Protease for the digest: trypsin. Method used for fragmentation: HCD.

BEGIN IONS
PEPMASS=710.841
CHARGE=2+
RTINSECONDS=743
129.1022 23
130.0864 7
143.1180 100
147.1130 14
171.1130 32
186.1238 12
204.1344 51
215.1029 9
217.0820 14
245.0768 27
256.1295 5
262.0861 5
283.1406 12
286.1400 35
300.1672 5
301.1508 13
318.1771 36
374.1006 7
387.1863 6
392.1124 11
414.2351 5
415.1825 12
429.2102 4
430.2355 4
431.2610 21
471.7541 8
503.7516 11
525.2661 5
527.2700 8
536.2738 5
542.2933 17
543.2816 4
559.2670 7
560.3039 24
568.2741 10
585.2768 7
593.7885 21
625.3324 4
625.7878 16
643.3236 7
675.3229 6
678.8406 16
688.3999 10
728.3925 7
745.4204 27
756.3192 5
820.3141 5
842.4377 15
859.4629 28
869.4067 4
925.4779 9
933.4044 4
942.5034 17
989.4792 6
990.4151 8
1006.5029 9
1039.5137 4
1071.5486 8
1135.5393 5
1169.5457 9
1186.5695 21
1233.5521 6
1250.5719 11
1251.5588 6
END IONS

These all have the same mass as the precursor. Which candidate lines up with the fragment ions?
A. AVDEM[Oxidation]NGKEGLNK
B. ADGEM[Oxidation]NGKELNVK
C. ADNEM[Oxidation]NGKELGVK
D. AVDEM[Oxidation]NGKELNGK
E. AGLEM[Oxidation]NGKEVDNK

Answer: D
Matched b and y ions per candidate: 18 for A, 2 for B, 2 for C, 20 for D and 2 for E.

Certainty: 99%
Ion assignments: 147.1130 is y1, 204.1344 is y2, 318.1771 is y3, 431.2610 is y4, 560.3039 is y5, 688.3999 is y6, 745.4204 is y7, 859.4629 is y8, 430.2355 is y8++, 1006.5029 is y9, 503.7516 is y9++, 1135.5393 is y10, 568.2741 is y10++, 1250.5719 is y11, 625.7878 is y11++, 675.3229 is y12++, 171.1130 is b2, 286.1400 is b3, 415.1825 is b4, 990.4151 is b9, 129.1022 is y1-H2O, 130.0864 is y1-NH3, 186.1238 is y2-H2O, 300.1672 is y3-H2O, 301.1508 is y3-NH3, 414.2351 is y4-NH3, 542.2933 is y5-H2O, 543.2816 is y5-NH3, 728.3925 is y7-NH3, 842.4377 is y8-NH3, 942.5034 is y9-CH4SO, 989.4792 is y9-NH3, 471.7541 is y9-CH4SO++, 1071.5486 is y10-CH4SO, 536.2738 is y10-CH4SO++, 559.2670 is y10-H2O++, 1186.5695 is y11-CH4SO, 1233.5521 is y11-NH3, 593.7885 is y11-CH4SO++, 643.3236 is y12-CH4SO++, 143.1180 is a2, 387.1863 is a4, 678.8406 is p-CH4SO++, 215.1029 is int(VD), 217.0820 is int(DE-CO), 245.0768 is int(DE), 262.0861 is int(M[Oxidation]N), 374.1006 is int(DEM[Oxidation]-H2O), 392.1124 is int(DEM[Oxidation]), 429.2102 is int(NGKE)